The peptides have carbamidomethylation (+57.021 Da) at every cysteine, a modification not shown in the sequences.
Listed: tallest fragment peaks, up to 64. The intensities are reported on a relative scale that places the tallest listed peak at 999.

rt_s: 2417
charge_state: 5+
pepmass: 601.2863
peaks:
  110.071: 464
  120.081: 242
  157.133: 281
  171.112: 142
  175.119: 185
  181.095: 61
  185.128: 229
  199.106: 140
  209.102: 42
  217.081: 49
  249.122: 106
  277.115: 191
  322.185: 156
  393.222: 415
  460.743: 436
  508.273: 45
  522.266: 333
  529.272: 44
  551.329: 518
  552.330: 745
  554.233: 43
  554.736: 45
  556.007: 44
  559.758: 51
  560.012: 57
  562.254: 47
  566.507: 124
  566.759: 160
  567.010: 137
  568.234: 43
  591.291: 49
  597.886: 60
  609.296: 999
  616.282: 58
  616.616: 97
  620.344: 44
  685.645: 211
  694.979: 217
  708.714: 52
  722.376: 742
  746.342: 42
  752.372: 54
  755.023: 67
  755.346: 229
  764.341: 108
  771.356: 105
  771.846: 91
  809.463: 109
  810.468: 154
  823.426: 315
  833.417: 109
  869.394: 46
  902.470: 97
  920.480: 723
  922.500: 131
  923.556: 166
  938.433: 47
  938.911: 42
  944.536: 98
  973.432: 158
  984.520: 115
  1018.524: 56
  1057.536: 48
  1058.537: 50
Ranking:
#1 [+42.0106]-ALEYGASCEDIARVCHAHPTLSEAFR: high
Modified residues: acetylation on the N-terminus
Chemical formula: C128H196N38O42S2
Precursor mass error: +4.7 ppm
From protein: Dihydrolipoyl dehydrogenase, mitochondrial (DLD, P09622)
Residues: 470-495
Precursor neutral mass: 3001.395 Da
Residues the ladder does not order: A1-A17
What each peak is:
175.119  y1
322.185  y2
393.222  y3
522.266  y4
609.296  y5
722.376  y6
823.426  y7
920.480  y8
460.743  y8^2+
1057.536  y9
529.272  y9^2+
973.432  b17^2+
694.979  b18^3+
591.291  y5-H2O
902.470  y8-H2O
157.133  int. IA-CO
171.112  int. PT-CO
181.095  int. PT-H2O
185.128  int. IA
199.106  int. PT
209.102  int. HA
217.081  int. SE
110.071  imm. H
120.081  imm. F
1058.537  y9 13C

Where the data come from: Taxon: Homo sapiens. The peptide ions were fragmented by HCD.